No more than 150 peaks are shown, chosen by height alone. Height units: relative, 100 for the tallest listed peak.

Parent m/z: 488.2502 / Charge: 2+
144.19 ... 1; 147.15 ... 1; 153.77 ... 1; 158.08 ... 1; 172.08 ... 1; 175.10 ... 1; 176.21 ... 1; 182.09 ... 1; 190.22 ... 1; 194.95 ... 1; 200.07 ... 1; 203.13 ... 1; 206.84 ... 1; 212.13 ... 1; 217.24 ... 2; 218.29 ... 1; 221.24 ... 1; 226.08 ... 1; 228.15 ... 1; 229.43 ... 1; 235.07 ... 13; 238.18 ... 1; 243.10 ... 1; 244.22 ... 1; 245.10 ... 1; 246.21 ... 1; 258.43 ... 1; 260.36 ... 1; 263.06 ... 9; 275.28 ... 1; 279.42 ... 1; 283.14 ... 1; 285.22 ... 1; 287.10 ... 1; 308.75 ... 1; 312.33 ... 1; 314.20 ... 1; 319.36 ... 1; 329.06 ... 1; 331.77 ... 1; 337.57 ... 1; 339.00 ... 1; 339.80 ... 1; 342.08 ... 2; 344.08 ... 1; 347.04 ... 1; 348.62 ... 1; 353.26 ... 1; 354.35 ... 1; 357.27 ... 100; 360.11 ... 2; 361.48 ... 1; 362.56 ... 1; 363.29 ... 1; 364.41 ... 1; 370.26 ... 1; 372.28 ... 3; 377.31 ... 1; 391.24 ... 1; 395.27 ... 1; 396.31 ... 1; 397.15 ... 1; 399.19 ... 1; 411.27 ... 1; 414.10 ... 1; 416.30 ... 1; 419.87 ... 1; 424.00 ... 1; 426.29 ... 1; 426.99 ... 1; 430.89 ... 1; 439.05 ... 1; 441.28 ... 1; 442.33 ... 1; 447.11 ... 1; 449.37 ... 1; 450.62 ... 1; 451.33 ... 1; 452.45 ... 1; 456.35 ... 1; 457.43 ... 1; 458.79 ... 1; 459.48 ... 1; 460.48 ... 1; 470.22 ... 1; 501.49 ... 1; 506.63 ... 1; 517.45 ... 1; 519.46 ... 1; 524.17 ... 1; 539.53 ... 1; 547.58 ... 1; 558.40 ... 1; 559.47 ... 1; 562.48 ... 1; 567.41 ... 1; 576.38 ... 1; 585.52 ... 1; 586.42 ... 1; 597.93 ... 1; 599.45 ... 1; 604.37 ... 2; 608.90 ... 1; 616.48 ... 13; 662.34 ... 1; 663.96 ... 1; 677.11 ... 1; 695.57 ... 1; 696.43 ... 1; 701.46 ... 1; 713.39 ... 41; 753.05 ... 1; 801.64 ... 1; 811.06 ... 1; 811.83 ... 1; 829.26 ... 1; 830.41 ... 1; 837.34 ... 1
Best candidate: M(ox)DPALSAVR
Conf.: good, 90%
Other possibilities: none in contention
Modifications: oxidation on M1 | Monoisotopic mass: 974.4855 Da | Precursor mass error: +0.3 ppm | Matched intensity: 87% | Observed mass: 974.486 Da | Residues whose order the peaks leave open: M1-D2, A4-R9
Fragment matches:
235.07  a(2)
263.06  b(2)
342.08  b(3)-H2O
357.27  y(7)++
616.48  y(6)
713.39  y(7)

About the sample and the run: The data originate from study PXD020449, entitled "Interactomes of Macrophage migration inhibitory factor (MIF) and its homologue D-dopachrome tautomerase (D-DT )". Biological source: Mus musculus. Streptavidin-agarose pull-down of biotin-tagged MIF or D-DT from cell lysates; SDS-PAGE, 12 gel slices per lane, tryptic in-gel digestion; LC-ESI-MS/MS on Q-TOF Ultima and LTQ Orbitrap XL; Mascot searches. Sample details: strain: NIH 3T3; material: fibroblast cell lysate; extract: streptavidin pull-down of biotinylated proteins, SDS-PAGE gel slices. Peptides were produced with trypsin as the protease. MS2 resolution: low (0.5 m/z tolerance).